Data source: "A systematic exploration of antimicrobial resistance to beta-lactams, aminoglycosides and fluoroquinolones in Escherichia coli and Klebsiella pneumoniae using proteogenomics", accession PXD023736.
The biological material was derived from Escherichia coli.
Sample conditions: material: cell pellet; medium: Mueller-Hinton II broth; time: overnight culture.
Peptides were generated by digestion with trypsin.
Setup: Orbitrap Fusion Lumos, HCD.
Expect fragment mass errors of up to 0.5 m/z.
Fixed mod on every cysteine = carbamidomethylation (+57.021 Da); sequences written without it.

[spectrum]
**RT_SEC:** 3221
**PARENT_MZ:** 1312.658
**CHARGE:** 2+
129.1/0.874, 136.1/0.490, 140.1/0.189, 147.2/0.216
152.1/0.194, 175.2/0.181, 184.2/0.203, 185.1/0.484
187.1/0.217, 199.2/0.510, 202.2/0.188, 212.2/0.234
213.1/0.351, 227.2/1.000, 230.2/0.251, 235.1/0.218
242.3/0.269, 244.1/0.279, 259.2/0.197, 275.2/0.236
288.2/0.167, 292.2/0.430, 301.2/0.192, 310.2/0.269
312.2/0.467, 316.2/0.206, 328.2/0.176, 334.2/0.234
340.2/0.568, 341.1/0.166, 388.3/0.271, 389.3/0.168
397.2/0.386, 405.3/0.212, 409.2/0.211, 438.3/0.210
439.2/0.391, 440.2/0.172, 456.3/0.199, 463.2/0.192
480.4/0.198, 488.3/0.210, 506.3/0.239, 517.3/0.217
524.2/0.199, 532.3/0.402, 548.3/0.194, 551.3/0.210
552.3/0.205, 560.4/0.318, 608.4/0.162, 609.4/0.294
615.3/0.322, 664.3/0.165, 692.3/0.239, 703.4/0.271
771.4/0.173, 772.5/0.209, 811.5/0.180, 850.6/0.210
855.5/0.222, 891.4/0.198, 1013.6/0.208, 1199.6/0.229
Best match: QTPEIGYMPGHLTWYFGEELKK 90%
Modifications: none; Chemical formula: C123H178N28O34S; Calculated monoisotopic mass: 2623.2781 Da; Cleavages seen: 10 of 21; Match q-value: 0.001; Source protein: Protein/nucleic acid deglycase HchA (hchA, Q8XB78); Position in protein: 216-237; Taxon: Escherichia coli; Measured neutral mass: 2623.301 Da
What each peak is:
  147.2 y1
  275.2 y2
  388.3 y3
  517.3 y4
  703.4 y6
  850.6 y7
  1013.6 y8
  1199.6 y9
  230.2 b2
  456.3 b4
  129.1 y1-H2O
  212.2 b2-H2O
  213.1 b2-NH3
  310.2 b3-NH3
  438.3 b4-H2O
  439.2 b4-NH3
  551.3 b5-H2O
  608.4 b6-H2O
  609.4 b6-NH3
  771.4 b7-H2O
  772.5 b7-NH3
  202.2 a2
  136.1 Y immonium